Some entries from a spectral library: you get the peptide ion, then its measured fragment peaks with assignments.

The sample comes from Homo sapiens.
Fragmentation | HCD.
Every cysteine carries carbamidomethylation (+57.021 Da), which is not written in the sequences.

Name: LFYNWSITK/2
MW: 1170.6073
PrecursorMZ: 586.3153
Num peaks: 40
120.081 70 Imm-F
129.102 7 y1-H2O+
136.076 22 Imm-Y
147.113 7 y1+
159.092 6 Imm-W
171.149 11
175.119 10
201.123 6 int(SI)
209.092 7
233.165 100 a2+
248.161 17 y2+
260.139 3
261.129 3
261.159 26 b2+
274.013 3
278.114 9 int(YN)
280.166 11
283.144 7
284.009 10
288.204 27
301.130 3 int(NW)
361.244 9 y3+
370.152 6
379.234 9
403.231 3
448.277 16 y4+
483.233 3
533.214 8
551.221 3
634.357 18 y5+
651.345 20
748.400 37 y6+
766.374 45
847.431 3
865.441 16
886.503 3
893.450 3 y7-H2O+
911.463 97 y7+
964.501 6
1058.534 26 y8+
Est. probability: 0.90

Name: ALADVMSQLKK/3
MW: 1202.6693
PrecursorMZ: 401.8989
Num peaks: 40
84.082 16 Imm-K-NH3
86.097 87 Imm-L/I
89.060 4
104.053 6 Imm-M
120.081 20
129.103 20 y1-H2O+
130.087 10 y1-NH3+
133.086 4
141.066 9
147.113 18 y1+
157.134 100 a2+
159.077 7 int(AD-CO)
185.129 28 b2+
187.072 12 int(AD)
187.108 13 int(DV-CO)
202.107 5
203.122 8
215.104 5 int(DV)
216.099 4 int(SQ)
242.186 6 int(LK)
275.208 7 y2+
286.140 13 int(ADV)
300.156 4 int(LAD)
329.183 5 int(SQL)
347.139 5 int(MSQ)
367.716 3 y6++
388.292 5 y3+
417.250 12 y7++
434.777 7
435.278 12
435.779 14
474.763 8 y8++
508.811 4
509.313 6
510.283 15 y9++
603.384 28 y5+
734.424 30 y6+
833.494 9 y7+
870.526 3
948.520 6 y8+
Est. probability: 0.99

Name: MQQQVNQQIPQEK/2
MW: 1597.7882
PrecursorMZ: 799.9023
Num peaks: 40
101.071 12 Imm-Q
104.053 17 Imm-M
120.081 8
147.113 2 y1+
149.075 11
175.118 9
199.180 5
226.119 9 int(PQ)
239.114 3
240.097 7
243.080 5 b2-NH3+
257.124 11 int(QQ)
258.144 7 y2-H2O+
260.106 14 b2+
276.155 10 y2+
297.154 5
355.161 13 int(PQE)
368.155 3
371.165 6 int(NQQ)
387.186 3 y3-NH3+
388.165 9 b3+
443.260 12
466.235 2
467.226 2
484.251 3 int(QQQV)
501.266 100 y4+
516.221 6 b4+
581.269 5
614.351 7 y5+
709.332 2
787.378 3
788.382 5
984.510 16 y8+
985.483 7
1056.501 2
1083.574 8 y9+
1126.568 3
1127.569 5
1154.555 8
1211.630 6 y10+
Est. probability: 0.99